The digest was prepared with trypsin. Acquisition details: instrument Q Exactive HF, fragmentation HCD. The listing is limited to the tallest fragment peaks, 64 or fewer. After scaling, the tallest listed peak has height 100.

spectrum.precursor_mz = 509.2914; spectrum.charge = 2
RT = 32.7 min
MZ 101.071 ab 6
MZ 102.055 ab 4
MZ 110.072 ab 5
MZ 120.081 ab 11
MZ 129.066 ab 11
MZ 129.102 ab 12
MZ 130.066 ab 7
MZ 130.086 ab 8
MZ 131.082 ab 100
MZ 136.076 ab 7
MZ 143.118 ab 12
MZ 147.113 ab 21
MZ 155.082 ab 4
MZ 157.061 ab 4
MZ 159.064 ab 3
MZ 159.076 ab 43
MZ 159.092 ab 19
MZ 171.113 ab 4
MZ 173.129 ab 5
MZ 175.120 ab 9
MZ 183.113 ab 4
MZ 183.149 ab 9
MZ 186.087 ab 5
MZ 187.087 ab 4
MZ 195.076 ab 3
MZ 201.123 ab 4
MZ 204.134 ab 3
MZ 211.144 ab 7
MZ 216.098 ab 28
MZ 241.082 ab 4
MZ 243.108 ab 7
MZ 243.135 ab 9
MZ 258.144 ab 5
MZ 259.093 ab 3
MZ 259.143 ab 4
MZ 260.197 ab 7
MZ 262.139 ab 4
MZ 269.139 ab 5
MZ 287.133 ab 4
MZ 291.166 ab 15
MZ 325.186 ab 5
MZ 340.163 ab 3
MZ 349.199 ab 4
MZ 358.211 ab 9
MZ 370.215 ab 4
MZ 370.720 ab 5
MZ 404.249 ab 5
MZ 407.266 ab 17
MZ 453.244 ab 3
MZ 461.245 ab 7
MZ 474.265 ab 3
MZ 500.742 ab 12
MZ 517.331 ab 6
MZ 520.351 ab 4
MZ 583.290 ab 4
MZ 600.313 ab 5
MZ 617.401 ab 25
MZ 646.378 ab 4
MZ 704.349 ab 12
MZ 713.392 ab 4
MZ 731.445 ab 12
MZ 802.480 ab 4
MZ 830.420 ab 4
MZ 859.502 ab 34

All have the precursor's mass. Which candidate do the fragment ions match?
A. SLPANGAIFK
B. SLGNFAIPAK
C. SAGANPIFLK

C
b and y ions that find a matching peak: 4 for A, 3 for B and 11 for C.

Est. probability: 99%
Ions assigned:
* 131.082 = a2
* 159.076 = b2
* 859.502 = y8
* 216.098 = b3
* 617.401 = y5
* 147.113 = y1
* 407.266 = y3
* 731.445 = y6
* 129.102 = y1-H2O
* 120.081 = immonium F
* 129.066 = internal AG
* 183.149 = internal PI-CO
* 358.211 = internal PIF
* 130.086 = y1-NH3
* 260.197 = y2
* 243.108 = internal GAN
* 211.144 = internal PI
* 101.071 = internal AG-CO
* 325.186 = internal NPI
* 186.087 = internal AN
* 287.133 = b4
* 802.480 = y7
* 520.351 = y4
* 340.163 = internal GANP